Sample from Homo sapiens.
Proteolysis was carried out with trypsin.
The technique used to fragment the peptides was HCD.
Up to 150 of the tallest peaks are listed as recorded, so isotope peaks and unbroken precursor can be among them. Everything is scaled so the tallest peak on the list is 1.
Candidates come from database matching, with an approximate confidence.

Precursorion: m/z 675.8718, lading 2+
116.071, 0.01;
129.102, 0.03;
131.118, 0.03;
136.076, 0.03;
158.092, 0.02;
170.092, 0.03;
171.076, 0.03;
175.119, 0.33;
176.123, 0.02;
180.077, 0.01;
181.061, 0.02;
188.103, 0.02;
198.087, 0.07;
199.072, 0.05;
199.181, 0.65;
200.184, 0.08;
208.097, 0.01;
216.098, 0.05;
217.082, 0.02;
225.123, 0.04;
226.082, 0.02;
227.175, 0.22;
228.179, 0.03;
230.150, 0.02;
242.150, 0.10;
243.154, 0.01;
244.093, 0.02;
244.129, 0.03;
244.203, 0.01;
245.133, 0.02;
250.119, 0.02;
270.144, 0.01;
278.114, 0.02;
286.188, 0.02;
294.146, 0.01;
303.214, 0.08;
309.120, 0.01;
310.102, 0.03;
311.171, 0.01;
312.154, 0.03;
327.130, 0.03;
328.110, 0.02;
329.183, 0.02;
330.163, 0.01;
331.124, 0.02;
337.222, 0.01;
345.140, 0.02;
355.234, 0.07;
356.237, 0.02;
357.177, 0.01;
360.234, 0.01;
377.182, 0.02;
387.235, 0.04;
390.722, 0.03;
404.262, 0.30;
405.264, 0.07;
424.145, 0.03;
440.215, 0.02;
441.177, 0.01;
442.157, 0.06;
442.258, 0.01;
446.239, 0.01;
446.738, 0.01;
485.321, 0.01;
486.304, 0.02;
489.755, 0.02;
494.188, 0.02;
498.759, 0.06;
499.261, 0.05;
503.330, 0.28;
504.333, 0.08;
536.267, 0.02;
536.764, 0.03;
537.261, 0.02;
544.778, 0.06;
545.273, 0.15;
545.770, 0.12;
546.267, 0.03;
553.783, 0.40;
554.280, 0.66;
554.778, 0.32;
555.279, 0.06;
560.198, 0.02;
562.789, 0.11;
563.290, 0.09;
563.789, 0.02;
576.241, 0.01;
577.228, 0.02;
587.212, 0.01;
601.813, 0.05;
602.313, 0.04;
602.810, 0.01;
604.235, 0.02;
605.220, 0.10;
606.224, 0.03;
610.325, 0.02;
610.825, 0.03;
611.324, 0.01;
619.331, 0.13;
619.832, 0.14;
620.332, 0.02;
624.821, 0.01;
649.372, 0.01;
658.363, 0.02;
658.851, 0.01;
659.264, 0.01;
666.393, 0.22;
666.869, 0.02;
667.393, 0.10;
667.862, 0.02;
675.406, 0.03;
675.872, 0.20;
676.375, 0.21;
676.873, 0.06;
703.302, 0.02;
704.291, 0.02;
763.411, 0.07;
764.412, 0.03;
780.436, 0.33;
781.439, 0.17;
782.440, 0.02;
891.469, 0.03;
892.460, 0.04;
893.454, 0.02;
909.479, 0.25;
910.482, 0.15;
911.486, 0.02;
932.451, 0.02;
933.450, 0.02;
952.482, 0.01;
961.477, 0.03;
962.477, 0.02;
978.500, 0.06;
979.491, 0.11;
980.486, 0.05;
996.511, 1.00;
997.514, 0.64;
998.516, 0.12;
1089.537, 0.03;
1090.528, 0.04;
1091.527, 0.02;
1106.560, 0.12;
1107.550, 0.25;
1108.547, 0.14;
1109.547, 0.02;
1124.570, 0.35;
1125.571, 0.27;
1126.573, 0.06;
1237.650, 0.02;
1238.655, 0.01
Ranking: {"LLQSENYVTKR": "confident, 99%"}
Elemental formula: C59H99N17O19; Calculated monoisotopic mass: 1349.7303 Da; Precursor mass error: -0.9 ppm; Backbone bonds with an ion: 10 of 10; Source protein: Calcium-binding protein 39-like (CAB39L, Q9H9S4); Measured neutral mass: 1349.729 Da; Order taken from the database: none
Identified fragments: 136.076 immonium Y, 158.092 y1-NH3, 175.119 y1, 176.123 y1 isotope, 188.103 internal QS-CO, 198.087 internal QS-H2O, 199.072 internal SE-H2O, 199.181 a2, 200.184 a2 isotope, 216.098 internal QS, 217.082 internal SE, 226.082 internal EN-H2O, 227.175 b2, 228.179 b2 isotope, 230.150 internal TK, 242.150 internal LQ, 243.154 internal LQ isotope, 244.093 internal EN, 250.119 internal NY-CO, 278.114 internal NY, 286.188 y2-NH3, 303.214 y2, 311.171 internal LQS-H2O, 327.130 internal QSE-H2O, 329.183 internal LQS, 331.124 internal SEN, 337.222 b3-H2O, 345.140 internal QSE, 355.234 b3, 356.237 b3 isotope, 377.182 internal NYV, 387.235 y3-NH3, 390.722 y6++, 404.262 y3, 405.264 y3 isotope, 446.239 y7-H2O++, 446.738 y7-H2O++ isotope, 485.321 y4-H2O, 486.304 y4-NH3, 489.755 y8-H2O++, 494.188 internal SENY, 498.759 y8++, 499.261 y8++ isotope, 503.330 y4, 504.333 y4 isotope, 553.783 y9-H2O++, 554.280 b5-NH3, 555.279 b5-NH3 isotope, 562.789 y9++, 563.290 y9++ isotope, 563.789 y9++ 2nd isotope, 610.325 y10-H2O++, 610.825 y10-H2O++ isotope, 611.324 y10-H2O++ 2nd isotope, 619.331 y10++, 619.832 y10++ isotope, 620.332 y10++ 2nd isotope, 649.372 y5-NH3, 666.393 y5, 666.869 precursor-H2O++, 667.393 y5 isotope, 675.872 precursor++, 676.375 precursor++ isotope, 676.873 precursor++ 2nd isotope, 763.411 y6-NH3, 764.412 y6-NH3 isotope, 780.436 y6, 781.439 y6 isotope, 782.440 y6 2nd isotope, 891.469 y7-H2O, 892.460 y7-NH3, 909.479 y7, 910.482 y7 isotope, 911.486 y7 2nd isotope, 978.500 y8-H2O, 979.491 y8-NH3, 980.486 y8-NH3 isotope, 996.511 y8, 997.514 y8 isotope, 998.516 y8 2nd isotope, 1106.560 y9-H2O, 1107.550 y9-NH3, 1108.547 y9-NH3 isotope, 1109.547 y9-NH3 2nd isotope, 1124.570 y9, 1125.571 y9 isotope, 1126.573 y9 2nd isotope, 1237.650 y10, 1238.655 y10 isotope